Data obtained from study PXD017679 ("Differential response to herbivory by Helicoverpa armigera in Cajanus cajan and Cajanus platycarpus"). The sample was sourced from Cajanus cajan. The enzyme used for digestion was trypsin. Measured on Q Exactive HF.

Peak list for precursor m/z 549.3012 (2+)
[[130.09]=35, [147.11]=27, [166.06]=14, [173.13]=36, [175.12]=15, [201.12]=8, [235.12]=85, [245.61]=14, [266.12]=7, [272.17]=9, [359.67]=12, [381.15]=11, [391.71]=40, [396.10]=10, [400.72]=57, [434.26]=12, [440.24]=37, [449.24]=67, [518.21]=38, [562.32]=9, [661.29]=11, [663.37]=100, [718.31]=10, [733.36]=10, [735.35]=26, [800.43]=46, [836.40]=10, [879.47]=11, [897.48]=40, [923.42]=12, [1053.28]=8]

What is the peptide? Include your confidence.
  LSPHTQSSLK	very strong

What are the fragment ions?
m/z 130.09: y1-17
m/z 147.11: y1
m/z 173.13: a2
m/z 201.12: b2
m/z 235.12: internal-PH
m/z 391.71: y7-18^2+
m/z 400.72: y7^2+
m/z 434.26: y4
m/z 440.24: y8-18^2+
m/z 449.24: y8^2+
m/z 562.32: y5
m/z 663.37: y6
m/z 733.36: b7-18
m/z 800.43: y7
m/z 879.47: y8-18
m/z 897.48: y8

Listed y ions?
y1, y4, y5, y6, y7 and y8.

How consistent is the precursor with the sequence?
We calculate m/z 549.3011, so the error is +0.2 ppm.

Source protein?
Importin-5 (KK1_024015, A0A151TKV1), residues 93 to 102.